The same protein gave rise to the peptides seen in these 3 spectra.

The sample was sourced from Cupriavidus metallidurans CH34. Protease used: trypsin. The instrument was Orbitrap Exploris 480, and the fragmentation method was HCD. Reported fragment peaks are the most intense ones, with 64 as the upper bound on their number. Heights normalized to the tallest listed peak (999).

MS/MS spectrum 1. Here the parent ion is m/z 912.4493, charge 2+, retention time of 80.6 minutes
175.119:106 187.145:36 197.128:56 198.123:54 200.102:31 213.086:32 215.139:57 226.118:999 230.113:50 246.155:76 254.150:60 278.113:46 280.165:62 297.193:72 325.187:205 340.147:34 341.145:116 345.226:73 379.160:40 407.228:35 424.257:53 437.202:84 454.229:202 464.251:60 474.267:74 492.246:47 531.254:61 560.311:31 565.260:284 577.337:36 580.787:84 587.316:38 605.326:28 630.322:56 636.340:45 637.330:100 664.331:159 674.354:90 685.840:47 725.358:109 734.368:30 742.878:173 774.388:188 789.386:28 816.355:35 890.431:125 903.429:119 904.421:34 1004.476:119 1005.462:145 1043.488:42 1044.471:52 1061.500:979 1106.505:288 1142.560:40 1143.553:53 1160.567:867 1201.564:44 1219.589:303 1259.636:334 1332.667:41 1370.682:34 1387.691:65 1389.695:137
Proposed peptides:
1. [Gln->pyro-Glu]-QLDPQVVGTEHYEVAR - high, 99%
Labelled peaks:
226.118,internal-PQ
1061.500,y9+
1160.567,y10+
1259.636,y11+
565.260,b5+
325.187,internal-PQV
454.229,internal-LDPQ
774.388,y6+
742.878,y13++
664.331,b6+
903.429,y7+
1004.476,y8+
341.145,internal-DPQ
175.119,y1+
637.330,y5+
580.787,y10++
437.202,b4+
246.155,y2+
474.267,y4+
345.226,y3+
1387.691,y12+
531.254,y9++
197.128,a2+
630.322,y11++
198.123,internal-PQ-CO
1143.553,y10-H2O+ isotope
424.257,internal-PQVV
1044.471,y9-NH3+
685.840,y12-NH3++
1043.488,y9-H2O+
1142.560,y10-H2O+
340.147,b3+
213.086,internal-DP
734.368,y13-NH3++

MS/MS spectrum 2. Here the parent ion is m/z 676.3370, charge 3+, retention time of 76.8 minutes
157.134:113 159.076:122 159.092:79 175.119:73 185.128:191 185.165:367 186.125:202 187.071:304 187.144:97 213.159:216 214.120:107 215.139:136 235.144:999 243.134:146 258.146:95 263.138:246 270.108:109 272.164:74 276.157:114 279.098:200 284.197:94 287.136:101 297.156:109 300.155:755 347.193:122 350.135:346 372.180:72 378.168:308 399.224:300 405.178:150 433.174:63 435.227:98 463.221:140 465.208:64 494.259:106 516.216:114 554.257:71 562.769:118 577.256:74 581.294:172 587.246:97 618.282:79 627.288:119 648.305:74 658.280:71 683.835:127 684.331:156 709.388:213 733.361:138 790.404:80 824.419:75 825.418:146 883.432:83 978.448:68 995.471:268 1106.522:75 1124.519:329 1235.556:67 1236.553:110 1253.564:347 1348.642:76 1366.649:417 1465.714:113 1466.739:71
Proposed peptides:
1. VYDALVLEEGNDKSFAEK - high, 99%
Labelled peaks:
235.144,a2+
300.155,internal-DAL
1366.649,y12+
185.165,internal-LV-CO
1253.564,y11+
350.135,internal-YDA
1124.519,y10+
378.168,b3+
187.071,internal-DA
399.224,internal-DALV
995.471,y9+
263.138,b2+
213.159,internal-LV
709.388,y6+
279.098,internal-YD
185.128,internal-AL
581.294,y5+
684.331,y12++ isotope
243.134,internal-LE
825.418,y15++
463.221,internal-YDAL
733.361,y13++
215.139,internal-LE-CO
683.835,y12++
347.193,y3+
159.076,internal-DA-CO
627.288,y11++
562.769,y10++
276.157,y2+
157.134,internal-AL-CO
1465.714,y13+
1236.553,y11-NH3+
494.259,y4+
258.146,y2-H2O+
284.197,internal-ALV
618.282,y11-H2O++
1348.642,y12-H2O+
1106.522,y10-H2O+
824.419,y7+
554.257,y10-NH3++
978.448,y9-NH3+
1235.556,y11-H2O+

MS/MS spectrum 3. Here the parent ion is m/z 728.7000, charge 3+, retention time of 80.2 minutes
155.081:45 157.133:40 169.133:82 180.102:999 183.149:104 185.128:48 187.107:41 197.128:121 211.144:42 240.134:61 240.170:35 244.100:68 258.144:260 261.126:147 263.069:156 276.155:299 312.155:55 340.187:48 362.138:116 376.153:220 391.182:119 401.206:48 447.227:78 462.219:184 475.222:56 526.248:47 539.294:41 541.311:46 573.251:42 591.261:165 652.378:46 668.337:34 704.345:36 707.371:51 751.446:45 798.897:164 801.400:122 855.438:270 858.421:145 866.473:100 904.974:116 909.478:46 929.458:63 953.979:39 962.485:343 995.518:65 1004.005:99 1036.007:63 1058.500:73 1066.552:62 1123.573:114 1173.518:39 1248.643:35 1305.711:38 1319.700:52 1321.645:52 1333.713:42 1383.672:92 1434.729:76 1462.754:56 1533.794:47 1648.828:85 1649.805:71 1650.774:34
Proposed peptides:
1. IM[Oxidation]DVLGRPIDEAGPIEADEK - high, 99%
Labelled peaks:
962.485,y18++
276.155,y2+
855.438,y16++
258.144,y2-H2O+
376.153,b3+
462.219,y4+
591.261,y5+
798.897,y15++
263.069,internal-M[Oxidation]D
261.126,b2+
858.421,y8+
801.400,y7+
197.128,b2-CH4SO+
391.182,y3+
362.138,internal-M[Oxidation]DV
904.974,y17++
183.149,internal-PI-CO
1004.005,y19-CH4SO++
447.227,a4+
1058.500,y10+
929.458,y9+
1036.007,y19++
475.222,b4+
312.155,b3-CH4SO+
1319.700,b13-CH4SO+
707.371,p-CH4SO+++
340.187,internal-PIE
401.206,y7++
526.248,internal-PIDEA
155.081,internal-GP
211.144,internal-PI
573.251,y5-H2O+
1173.518,y11+
953.979,y18-NH3++
704.345,y6+

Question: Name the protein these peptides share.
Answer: ATP synthase subunit beta (atpD, Q1LHL0).

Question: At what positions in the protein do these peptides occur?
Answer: VYDALVLEEGNDKSFAEK (26-43), IMDVLGRPIDEAGPIEADEK (94-113), QLDPQVVGTEHYEVAR (350-365).

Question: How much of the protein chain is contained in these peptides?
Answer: 54 of 467 residues (12%).